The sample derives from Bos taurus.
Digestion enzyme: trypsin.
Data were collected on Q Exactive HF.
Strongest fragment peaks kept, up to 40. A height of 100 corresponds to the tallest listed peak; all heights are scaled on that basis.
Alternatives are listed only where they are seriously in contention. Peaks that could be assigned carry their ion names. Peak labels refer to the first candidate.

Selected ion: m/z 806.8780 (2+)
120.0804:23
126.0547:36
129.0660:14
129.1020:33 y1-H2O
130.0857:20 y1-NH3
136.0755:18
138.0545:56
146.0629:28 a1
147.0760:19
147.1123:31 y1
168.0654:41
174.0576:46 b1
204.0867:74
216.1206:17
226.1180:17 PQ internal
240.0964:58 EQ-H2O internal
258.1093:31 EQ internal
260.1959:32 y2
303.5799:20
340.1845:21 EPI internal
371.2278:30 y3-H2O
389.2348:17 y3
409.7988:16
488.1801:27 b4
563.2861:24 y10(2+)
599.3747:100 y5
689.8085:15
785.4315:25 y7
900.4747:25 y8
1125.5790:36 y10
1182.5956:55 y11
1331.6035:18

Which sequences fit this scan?
[Acetyl]-MEQGPQDGEPIEIK
Estimated confidence: very strong
Competing matches: none

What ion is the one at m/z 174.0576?
At m/z 174.0576: b1, corresponding to the first residue (M), charge 1+.

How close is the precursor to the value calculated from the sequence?
The error is -2.2 ppm relative to the theoretical m/z of 806.8798.

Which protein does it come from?
Spartin (SPART, A0JNJ3), residues 1 to 14.

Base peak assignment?
The peak at m/z 599.3747 is the ion y5, which here means the last 5 residues (PIEIK), charge 1+.